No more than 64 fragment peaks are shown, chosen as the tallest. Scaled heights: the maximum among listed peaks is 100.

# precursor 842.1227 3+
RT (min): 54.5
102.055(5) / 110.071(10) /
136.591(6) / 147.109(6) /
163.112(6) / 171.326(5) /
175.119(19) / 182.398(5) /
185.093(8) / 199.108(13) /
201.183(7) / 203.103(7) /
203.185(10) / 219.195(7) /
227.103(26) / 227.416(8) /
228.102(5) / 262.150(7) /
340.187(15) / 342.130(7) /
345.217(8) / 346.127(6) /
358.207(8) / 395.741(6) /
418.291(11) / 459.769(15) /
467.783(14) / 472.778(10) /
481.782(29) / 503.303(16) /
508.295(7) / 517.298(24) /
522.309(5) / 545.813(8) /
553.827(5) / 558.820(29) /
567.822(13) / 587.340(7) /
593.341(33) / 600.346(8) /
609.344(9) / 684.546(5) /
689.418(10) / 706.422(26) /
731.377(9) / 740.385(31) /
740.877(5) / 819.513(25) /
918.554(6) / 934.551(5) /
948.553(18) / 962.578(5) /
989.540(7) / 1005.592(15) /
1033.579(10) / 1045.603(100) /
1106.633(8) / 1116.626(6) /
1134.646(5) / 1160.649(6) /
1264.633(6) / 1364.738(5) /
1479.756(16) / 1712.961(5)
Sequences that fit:
1. [iTRAQ8plex]-LRDTATATTEDPELLAFLSR | near certain
Mods: an iTRAQ 8-plex tag on the N-terminus
Formula: C103[13C]7H182N29[15N]O37
Precursor error: -1.0 ppm
Backbone bonds with an ion: 15 of 19
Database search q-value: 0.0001
Protein match: GDP-fucose protein O-fucosyltransferase (FUT11, A0A452DKI8)
Location: 254-273
Protein's organism: Capra hircus
Neutral mass: 2523.346 Da
Identified fragments: 175.119 is y1 +R, 262.150 is y2 +S, 522.309 is y4 +FL, 593.341 is y5 +A, 706.422 is y6 +L, 819.513 is y7 +L, 948.553 is y8 +E, 1045.603 is y9 +P, 1160.649 is y10 +D, 418.291 is b1 +[iTRAQ8plex]-L, 689.418 is b3 +RD, 345.217 is b3 2+, 395.741 is b4 2+ +T, 481.782 is b6 2+ +AT, 1033.579 is b7 +A, 517.298 is b7 2+, 1134.646 is b8 +T, 567.822 is b8 2+, 1364.738 is b10 +TE, 1479.756 is b11 +D, 740.385 is b11 2+, 358.207 is y3-NH3, 472.778 is b6-H2O 2+, 508.295 is b7-H2O 2+, 1116.626 is b8-H2O, 558.820 is b8-H2O 2+, 609.344 is b9-H2O 2+, 731.377 is b11-H2O 2+, 185.093 is TT-H2O internal, 199.108 is PE-CO internal, 203.103 is TT internal, 227.103 is PE internal, 340.187 is PEL internal, 342.130 is EDP internal, 346.127 is TED internal, 102.055 is immonium E

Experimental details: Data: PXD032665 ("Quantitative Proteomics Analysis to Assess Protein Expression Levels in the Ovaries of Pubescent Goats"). organism=Capra hircus. The sample: strain: Anhui white goat; material: ovary; itraq mix: prepubertal and pubertal ovaries. Digestion protease: trypsin. Acquisition instrument: Q Exactive HF.